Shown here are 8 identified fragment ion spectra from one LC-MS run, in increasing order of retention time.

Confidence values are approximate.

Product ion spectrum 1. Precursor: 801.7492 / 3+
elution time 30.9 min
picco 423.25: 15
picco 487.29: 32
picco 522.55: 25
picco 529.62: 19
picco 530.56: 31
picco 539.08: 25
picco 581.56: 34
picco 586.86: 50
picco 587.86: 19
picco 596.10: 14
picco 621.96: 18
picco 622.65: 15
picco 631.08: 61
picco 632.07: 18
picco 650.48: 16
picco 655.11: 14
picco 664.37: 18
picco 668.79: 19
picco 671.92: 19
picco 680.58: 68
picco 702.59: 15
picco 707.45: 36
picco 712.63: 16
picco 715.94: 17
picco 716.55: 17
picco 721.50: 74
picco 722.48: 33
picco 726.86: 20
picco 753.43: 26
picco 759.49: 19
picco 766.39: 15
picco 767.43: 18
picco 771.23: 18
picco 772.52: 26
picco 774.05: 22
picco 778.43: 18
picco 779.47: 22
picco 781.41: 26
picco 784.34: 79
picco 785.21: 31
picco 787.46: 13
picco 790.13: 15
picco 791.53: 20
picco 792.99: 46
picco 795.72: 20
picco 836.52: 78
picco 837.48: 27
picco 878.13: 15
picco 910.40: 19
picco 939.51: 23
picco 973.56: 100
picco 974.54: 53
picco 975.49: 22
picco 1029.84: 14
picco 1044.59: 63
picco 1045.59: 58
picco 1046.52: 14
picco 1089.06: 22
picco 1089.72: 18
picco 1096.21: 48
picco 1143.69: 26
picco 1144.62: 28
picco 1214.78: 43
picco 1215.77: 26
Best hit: QDGQRPGTVHIAVAHDAQVFTR (confidence 99%)
Residues whose order the peaks leave open: D2-R5, P6-V9, Q18-V19, F20-R22
Assigned peaks: y8 973.56, b15^2+ 784.34, y7 836.52, y6 721.50, b13^2+ 680.58, y9 1044.59, b12^2+ 631.08, y8 M+1 974.54, y11 1214.78, y6 M+1 722.48, y8^2+ 487.29, y7 M+1 837.48, y11 M+1 1215.77, y10 1143.69, b10^2+ 539.08, b9 939.51, y17^2+ 910.40, y21^3+ 759.49, b6-H2O or y12^2+ 664.37, b14^2+ 715.94, y5 650.48, y3 423.25

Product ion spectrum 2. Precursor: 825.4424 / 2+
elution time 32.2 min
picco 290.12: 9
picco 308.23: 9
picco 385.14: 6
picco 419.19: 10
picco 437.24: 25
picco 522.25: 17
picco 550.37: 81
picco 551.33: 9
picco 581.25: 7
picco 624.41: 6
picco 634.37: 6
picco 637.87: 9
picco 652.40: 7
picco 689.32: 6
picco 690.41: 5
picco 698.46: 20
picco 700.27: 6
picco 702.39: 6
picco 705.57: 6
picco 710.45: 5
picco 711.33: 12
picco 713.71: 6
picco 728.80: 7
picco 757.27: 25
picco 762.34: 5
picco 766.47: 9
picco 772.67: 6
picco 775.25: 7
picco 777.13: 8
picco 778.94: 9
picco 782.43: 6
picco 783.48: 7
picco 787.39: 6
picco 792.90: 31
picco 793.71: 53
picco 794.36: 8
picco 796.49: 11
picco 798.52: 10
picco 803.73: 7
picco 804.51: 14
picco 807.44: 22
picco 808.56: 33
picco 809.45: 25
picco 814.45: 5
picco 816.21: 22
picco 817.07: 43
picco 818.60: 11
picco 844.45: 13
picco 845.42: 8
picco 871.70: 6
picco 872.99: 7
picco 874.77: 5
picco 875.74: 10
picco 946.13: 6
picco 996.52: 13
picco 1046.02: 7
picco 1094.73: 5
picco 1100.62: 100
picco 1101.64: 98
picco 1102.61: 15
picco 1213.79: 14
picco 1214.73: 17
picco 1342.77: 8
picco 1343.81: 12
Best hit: HGIELPGKEVC(+57.02)VVGR (confidence 99%)
Residues whose order the peaks leave open: G2-I3, P6-K8, V10-R15
Assigned peaks: y10 1100.62, b5 550.37, b4 437.24, y14^2+ 757.27, y11 1213.79, a8 804.51, y7 818.60, b4-H2O 419.19, b5 M+1 551.33, b3 308.23, b3-H2O 290.12, y12 1342.77, y6 689.32, b8-H2O 814.45

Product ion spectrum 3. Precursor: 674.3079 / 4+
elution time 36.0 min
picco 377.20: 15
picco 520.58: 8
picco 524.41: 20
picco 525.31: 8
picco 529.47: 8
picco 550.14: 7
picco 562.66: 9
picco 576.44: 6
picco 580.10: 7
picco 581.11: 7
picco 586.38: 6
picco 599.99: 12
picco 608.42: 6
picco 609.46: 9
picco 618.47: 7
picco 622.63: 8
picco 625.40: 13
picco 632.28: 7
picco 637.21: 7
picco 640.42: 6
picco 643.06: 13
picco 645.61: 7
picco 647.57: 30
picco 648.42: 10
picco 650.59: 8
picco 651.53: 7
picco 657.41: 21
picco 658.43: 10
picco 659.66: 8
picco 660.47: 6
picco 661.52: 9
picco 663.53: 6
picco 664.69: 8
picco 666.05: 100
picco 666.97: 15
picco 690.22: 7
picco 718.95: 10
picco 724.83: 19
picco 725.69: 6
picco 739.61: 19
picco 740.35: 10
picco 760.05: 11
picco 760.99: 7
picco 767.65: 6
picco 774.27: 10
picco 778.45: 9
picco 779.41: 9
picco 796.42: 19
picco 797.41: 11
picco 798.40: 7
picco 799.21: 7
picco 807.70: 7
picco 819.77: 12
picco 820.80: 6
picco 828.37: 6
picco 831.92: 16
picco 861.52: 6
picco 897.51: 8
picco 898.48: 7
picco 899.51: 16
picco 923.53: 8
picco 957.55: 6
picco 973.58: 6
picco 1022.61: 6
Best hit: QGIHPDYHETTVVC(+57.02)TC(+57.02)GNTFTTR (confidence 99%)
Taxon: Cutibacterium granulosum
Residues whose order the peaks leave open: Q1-T11, T15-C16, G17-N18, T21-R23
Assigned peaks: y4 524.41, b13^2+ or y6 739.61, y7 796.42, y3 377.20, y5 625.40, b14^2+ 819.77, y7 M+1 797.41, y10^2+ 609.46, y7-H2O 778.45, y4 M+1 525.31, b11^2+ 640.42, y5-NH3 608.42

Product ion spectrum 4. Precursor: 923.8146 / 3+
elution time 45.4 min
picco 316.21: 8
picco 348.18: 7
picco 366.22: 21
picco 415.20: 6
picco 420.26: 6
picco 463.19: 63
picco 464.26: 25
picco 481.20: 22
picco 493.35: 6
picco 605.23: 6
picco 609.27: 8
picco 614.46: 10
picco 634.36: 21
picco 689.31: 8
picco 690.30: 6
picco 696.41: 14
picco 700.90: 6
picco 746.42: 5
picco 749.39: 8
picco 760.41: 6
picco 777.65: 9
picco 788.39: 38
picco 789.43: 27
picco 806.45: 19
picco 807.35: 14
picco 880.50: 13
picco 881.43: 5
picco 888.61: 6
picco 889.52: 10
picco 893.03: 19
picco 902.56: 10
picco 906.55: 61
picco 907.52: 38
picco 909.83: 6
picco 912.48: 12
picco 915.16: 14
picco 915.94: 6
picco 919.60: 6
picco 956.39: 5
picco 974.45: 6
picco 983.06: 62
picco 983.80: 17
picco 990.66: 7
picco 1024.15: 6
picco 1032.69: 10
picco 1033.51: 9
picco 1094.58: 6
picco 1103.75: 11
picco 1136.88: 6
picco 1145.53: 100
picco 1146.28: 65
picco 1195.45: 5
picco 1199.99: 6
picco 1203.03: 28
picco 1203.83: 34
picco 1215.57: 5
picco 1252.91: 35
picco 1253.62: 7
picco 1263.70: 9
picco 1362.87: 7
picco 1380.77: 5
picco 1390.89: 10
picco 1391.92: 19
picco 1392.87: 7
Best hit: EHVDPEVPTVLYPSIHLNDNKQPK (confidence 90%)
Residues whose order the peaks leave open: E1-V3, P5-V7, P8-V10, P13-H16, L17-D19, N20-K21, P23-K24
Assigned peaks: y20^2+ 1145.53, b4-H2O 463.19, b7-H2O 788.39, y21^2+ 1203.03, b4-H2O M+1 464.26, b4 481.20, b3 366.22, b7 806.45, b10 1103.75, y12 1390.89, y5 614.46, b22^2+ 1263.70, y13^2+ 777.65, b6-H2O 689.31, b3-H2O 348.18, b21^2+ 1199.99, y8 956.39

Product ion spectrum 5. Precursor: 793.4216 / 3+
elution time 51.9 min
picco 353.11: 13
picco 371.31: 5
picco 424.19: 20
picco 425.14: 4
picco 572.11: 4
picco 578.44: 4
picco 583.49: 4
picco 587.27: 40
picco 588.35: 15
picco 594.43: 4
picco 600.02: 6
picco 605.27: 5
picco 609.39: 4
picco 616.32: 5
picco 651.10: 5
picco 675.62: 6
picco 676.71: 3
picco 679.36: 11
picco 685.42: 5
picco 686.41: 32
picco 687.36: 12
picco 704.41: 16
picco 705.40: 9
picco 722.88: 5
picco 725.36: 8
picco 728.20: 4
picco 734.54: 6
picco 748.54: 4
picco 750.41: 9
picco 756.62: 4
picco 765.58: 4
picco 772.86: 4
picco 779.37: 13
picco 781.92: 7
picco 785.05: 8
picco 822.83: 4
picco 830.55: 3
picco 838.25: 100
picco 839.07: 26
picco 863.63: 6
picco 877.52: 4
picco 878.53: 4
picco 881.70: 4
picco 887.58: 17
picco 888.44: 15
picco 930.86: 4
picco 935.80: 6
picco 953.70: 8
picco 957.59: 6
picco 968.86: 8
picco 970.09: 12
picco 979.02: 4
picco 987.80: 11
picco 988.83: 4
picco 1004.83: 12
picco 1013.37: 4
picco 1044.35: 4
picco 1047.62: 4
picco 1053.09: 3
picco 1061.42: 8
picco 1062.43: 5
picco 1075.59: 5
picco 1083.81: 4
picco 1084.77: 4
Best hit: EQIAYVPQTPGLIHGTVADNVR (confidence 90%)
Residues whose order the peaks leave open: E1-I3, A4-Y5, P7-Q8, T9-R22
Assigned peaks: y16^2+ 838.25, b5-H2O 587.27, b6-H2O 686.41, b4-H2O 424.19, y17^2+ 887.58, b6 704.41, b5-H2O M+1 588.35, b3-H2O 353.11, y19^2+ 1004.83, b6 M+1 705.40, y14^2+ 725.36, b5 605.27

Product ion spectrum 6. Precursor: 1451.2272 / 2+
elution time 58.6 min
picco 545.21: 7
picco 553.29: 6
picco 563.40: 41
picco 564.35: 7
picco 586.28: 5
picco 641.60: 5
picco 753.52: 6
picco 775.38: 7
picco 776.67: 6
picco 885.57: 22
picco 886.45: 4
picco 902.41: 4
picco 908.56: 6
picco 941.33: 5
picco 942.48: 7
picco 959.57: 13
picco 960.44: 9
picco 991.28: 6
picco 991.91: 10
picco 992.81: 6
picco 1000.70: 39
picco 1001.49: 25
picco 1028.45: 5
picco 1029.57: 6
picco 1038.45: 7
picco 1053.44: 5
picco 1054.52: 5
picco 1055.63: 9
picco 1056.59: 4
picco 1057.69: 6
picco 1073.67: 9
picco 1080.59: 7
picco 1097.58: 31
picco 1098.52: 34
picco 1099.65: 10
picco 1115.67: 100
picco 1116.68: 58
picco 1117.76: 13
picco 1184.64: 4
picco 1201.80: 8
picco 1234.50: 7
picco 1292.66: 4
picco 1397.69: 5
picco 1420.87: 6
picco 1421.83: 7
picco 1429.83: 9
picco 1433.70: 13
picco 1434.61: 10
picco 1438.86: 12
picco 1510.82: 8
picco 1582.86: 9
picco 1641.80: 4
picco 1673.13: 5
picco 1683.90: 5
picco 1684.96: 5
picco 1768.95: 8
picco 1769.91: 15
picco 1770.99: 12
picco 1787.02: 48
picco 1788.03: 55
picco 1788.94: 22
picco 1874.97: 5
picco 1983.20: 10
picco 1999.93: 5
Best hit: YNPVLAEDGKNPFLLDSPRPDTTWR (confidence 90%)
Residues whose order the peaks leave open: Y1-D8, K10-N11, P12-D16, P18-R19, P20-D21, T22-R25
Assigned peaks: y9 1115.67, y9 M+1 1116.68, b16 M+1 1788.03, b16 1787.02, y4 563.40, y17^2+ 1000.70, y9-H2O 1097.58, b8-NH3 885.57, b16-NH3 1769.91, b9 959.57, y12-H2O 1438.86, b16-NH3 M+1 1770.99, y17-NH3 1983.20, b9 M+1 960.44, b16-H2O 1768.95, b11 1201.80, b9-NH3 942.48, y4 M+1 564.35, y6 775.38, b9-H2O 941.33, y14-NH3 M+1 1684.96, y17 1999.93, y8 1028.45, y14-NH3 1683.90, b11-NH3 1184.64, b8-NH3 M+1 886.45, b8 902.41

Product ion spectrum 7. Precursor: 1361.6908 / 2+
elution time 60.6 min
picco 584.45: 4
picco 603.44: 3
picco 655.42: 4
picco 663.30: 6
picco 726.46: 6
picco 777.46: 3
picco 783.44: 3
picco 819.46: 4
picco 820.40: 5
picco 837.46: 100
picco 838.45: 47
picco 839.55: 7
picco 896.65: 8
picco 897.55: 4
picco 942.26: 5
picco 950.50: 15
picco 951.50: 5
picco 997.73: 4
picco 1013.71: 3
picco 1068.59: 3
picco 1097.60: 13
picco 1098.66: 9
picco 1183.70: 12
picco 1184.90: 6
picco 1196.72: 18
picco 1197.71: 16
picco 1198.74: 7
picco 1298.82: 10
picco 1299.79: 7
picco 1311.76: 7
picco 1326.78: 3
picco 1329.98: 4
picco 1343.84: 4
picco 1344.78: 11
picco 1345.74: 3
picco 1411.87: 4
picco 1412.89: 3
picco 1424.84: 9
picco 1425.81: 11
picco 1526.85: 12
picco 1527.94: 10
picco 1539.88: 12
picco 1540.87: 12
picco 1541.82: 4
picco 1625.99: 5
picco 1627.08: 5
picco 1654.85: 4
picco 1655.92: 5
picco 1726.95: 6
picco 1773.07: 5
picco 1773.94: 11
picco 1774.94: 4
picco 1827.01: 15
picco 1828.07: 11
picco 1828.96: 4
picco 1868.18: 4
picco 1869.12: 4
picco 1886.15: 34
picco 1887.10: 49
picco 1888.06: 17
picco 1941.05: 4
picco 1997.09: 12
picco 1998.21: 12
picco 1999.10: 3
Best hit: AKEAIAAAGITADDLDVFIPHQANDR (confidence 99%)
Residues whose order the peaks leave open: A1-A6, P20-H21, Q22-R26
Assigned peaks: y7 837.46, b19 M+1 1887.10, y7 M+1 838.45, b19 1886.15, y10 1196.72, y10 M+1 1197.71, y8 950.50, y16 1827.01, y9 1097.60, y18 1997.09, b16 1526.85, b13 1183.70, y13 1539.88, y13 M+1 1540.87, y18 M+1 1998.21, y16 M+1 1828.07, b14 1298.82, b16 M+1 1527.94, y12 1424.84, y9 M+1 1098.66, b10 896.65, y11 1311.76, b14 M+1 1299.79, b8 726.46, b13 M+1 1184.90, y8 M+1 951.50, y7-NH3 820.40, b17 1625.99, b17 M+1 1627.08, y14 M+1 1655.92, b18 1773.07, b15 1411.87, y14 1654.85, b6 584.45, b19-H2O 1868.18, b11 997.73, b7 655.42, y7-H2O 819.46, b10 M+1 897.55, b15 M+1 1412.89, b12 1068.59, b9 783.44, y5 603.44

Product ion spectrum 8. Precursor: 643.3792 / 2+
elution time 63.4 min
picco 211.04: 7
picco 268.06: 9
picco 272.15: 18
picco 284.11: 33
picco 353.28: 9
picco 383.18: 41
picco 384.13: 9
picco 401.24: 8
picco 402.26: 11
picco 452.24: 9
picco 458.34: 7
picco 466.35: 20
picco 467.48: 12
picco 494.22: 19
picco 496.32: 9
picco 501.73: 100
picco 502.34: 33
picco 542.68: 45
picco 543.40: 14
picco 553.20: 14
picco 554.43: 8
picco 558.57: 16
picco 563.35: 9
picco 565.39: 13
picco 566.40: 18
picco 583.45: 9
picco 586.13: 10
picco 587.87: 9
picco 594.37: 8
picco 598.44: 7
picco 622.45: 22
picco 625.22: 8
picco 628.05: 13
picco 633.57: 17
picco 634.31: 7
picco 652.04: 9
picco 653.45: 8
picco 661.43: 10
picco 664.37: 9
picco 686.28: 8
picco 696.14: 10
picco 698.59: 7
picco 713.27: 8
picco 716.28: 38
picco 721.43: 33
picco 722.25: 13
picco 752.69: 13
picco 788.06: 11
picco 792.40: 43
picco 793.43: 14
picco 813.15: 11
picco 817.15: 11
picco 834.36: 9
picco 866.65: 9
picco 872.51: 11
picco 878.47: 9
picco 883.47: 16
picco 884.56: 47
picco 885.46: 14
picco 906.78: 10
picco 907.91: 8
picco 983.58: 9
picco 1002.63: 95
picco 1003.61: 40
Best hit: IGLPLAVQFAEK (confidence 99%)
Taxon: Cutibacterium granulosum
Residues whose order the peaks leave open: I1-G2, P4-L5, Q8-K12
Assigned peaks: y9^2+ 501.73, y9 1002.63, y7 792.40, y9 M+1 1003.61, b3 284.11, y6 721.43, y5 622.45, a5 466.35, y4 or b5 494.22, y10^2+ 558.57, y7 M+1 793.43, b6 565.39, y6 M+1 722.25, a4 353.28, b7 664.37, precursor-H2O^2+ 634.31

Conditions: The sample was obtained from Cutibacterium granulosum DSM 20700. The protease used was trypsin. Instrument: Orbitrap Fusion Lumos (fragmentation by CID). Low-resolution MS/MS; allow 0.5 m/z on fragment masses.